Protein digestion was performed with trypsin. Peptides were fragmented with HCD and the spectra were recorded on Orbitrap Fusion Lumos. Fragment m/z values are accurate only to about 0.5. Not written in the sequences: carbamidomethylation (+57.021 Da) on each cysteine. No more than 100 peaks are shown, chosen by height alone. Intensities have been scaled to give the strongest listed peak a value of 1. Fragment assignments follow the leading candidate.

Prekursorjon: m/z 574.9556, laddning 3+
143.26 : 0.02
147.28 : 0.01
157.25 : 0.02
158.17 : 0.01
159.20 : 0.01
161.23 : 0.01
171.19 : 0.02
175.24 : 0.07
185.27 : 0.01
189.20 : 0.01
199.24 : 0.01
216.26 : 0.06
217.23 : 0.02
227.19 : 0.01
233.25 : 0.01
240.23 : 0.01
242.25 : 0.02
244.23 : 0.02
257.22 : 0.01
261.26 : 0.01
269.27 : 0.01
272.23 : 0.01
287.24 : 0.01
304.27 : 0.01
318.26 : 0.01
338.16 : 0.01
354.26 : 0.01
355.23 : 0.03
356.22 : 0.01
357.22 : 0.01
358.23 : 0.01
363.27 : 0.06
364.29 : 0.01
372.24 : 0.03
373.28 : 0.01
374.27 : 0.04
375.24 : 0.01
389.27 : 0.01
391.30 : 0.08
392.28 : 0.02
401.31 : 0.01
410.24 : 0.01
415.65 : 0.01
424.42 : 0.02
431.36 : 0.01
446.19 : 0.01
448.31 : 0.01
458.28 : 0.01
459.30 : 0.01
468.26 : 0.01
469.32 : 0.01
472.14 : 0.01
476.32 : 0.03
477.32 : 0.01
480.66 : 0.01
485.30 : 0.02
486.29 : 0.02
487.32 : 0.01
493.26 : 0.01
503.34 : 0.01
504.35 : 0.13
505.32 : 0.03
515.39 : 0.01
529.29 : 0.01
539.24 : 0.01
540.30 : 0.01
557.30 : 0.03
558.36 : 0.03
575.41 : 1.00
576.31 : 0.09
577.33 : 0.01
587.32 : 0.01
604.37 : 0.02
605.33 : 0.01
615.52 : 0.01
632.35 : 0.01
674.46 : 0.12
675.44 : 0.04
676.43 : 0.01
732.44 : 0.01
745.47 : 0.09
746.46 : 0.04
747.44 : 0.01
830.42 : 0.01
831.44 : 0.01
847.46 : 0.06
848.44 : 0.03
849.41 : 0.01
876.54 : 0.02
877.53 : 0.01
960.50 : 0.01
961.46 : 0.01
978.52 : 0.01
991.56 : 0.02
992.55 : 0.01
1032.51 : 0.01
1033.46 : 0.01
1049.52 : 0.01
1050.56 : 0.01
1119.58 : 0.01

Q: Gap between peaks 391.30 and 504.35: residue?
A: gap=113.05; residue=leucine or isoleucine (L/I); residue mass=113.08

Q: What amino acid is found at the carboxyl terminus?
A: That is arginine (R).

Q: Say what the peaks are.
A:
175.24 → y1 +R
304.27 → y2 +E
391.30 → y3 +S
504.35 → y4 +L
674.46 → y6 +VA
745.47 → y7 +A
876.54 → y8 +M
991.56 → y9 +D
1119.58 → y10 +Q
216.26 → b2 +TN
363.27 → b3 +F
476.32 → b4 +L
604.37 → b5 +Q
732.44 → b6 +Q
847.46 → b7 +D
424.42 → b7^2
978.52 → b8 +M
1049.52 → b9 +A
287.24 → y2-NH3
374.27 → y3-NH3
615.52 → y11-H2O^2
199.24 → b2-NH3
458.28 → b4-H2O
459.30 → b4-NH3
587.32 → b5-NH3
960.50 → b8-H2O
448.31 → a4
364.29 → b3 M+1
375.24 → y3-NH3 M+1
392.28 → y3 M+1
477.32 → b4 M+1
505.32 → y4 M+1
605.33 → b5 M+1
675.44 → y6 M+1
746.46 → y7 M+1
848.44 → b7 M+1
877.53 → y8 M+1
992.55 → y9 M+1
1050.56 → b9 M+1

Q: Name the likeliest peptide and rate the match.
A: TNFLQQDMAVALSER (0.99)